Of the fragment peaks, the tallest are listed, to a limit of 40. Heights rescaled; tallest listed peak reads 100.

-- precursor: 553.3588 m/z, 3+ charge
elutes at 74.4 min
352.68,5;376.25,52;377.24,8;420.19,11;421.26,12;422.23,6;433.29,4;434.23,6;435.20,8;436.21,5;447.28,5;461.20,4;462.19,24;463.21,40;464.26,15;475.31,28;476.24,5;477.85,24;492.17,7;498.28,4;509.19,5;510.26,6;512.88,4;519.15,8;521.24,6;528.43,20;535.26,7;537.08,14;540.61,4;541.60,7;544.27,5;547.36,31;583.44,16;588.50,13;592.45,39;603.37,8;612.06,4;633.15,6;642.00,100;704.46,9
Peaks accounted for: 376.25 is y1 | 475.31 is y2 | 603.37 is y3 | 704.46 is y4 | 421.26 is b5 2+ | 477.85 is b6 2+ | 528.43 is b7 2+ | 592.45 is b8 2+ | 642.00 is b9 2+ | 583.44 is b8-H2O 2+ | 547.36 is prec-H2O 3+ | 377.24 is y1 M+1 | 476.24 is y2 M+1
First choice: K[+229.1629]IQEILTQVK[+229.1629] (confidence 70%); alternatively [+229.1629]-KIQEILTQVK[+229.1629] (confidence 10%); alternatively something else (confidence 20%)
Localization is not certain.
Neutral mass: 1657.055 Da

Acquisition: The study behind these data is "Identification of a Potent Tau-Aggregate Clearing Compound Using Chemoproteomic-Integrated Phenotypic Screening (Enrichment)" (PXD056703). The origin of the sample is Homo sapiens. Conditions of this sample: strain: SH-SY5Y; material: cell lysate; extract: streptavidin enrichment of probe-labelled proteins. Protease used: trypsin. Instrument: Orbitrap Fusion Lumos, CID. Low-resolution MS/MS; allow 0.5 m/z on fragment masses.